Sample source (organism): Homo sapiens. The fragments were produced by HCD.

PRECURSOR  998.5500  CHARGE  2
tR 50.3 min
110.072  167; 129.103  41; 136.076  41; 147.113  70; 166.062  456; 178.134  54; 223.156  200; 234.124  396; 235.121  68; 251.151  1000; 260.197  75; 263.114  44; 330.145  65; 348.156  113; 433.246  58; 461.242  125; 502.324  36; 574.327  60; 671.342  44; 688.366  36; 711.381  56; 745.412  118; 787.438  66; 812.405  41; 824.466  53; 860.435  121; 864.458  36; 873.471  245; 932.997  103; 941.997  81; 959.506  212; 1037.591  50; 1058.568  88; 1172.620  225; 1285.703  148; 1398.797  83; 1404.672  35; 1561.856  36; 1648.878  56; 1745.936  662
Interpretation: IHPSYLLNVVDNEELIK
Chance of being right: 0.99
Modifications: none; Calculated mass: 1995.0677 Da; From protein: Kelch-like protein 29 (KLHL29, Q96CT2); Position in protein: 528-544; Taxon: Homo sapiens; Observed mass: 1995.085 Da; Order not shown by the fragments: N12-E13
Fragment matches: 110.072 -> immonium H; 129.103 -> y1-H2O; 136.076 -> immonium Y; 147.113 -> y1; 223.156 -> a2; 235.121 -> internal HP; 251.151 -> b2; 260.197 -> y2; 330.145 -> internal PSY-H2O; 348.156 -> internal PSY; 461.242 -> b8-NH3++; 502.324 -> y4; 574.327 -> internal PSYLL; 688.366 -> internal PSYLLN; 711.381 -> b6; 745.412 -> y6; 812.405 -> b14++; 824.466 -> b7; 860.435 -> y7; 864.458 -> y15-H2O++; 873.471 -> y15++; 932.997 -> y16-H2O++; 941.997 -> y16++; 959.506 -> y8; 1037.591 -> b9; 1058.568 -> y9; 1172.620 -> y10; 1285.703 -> y11; 1398.797 -> y12; 1561.856 -> y13; 1648.878 -> y14; 1745.936 -> y15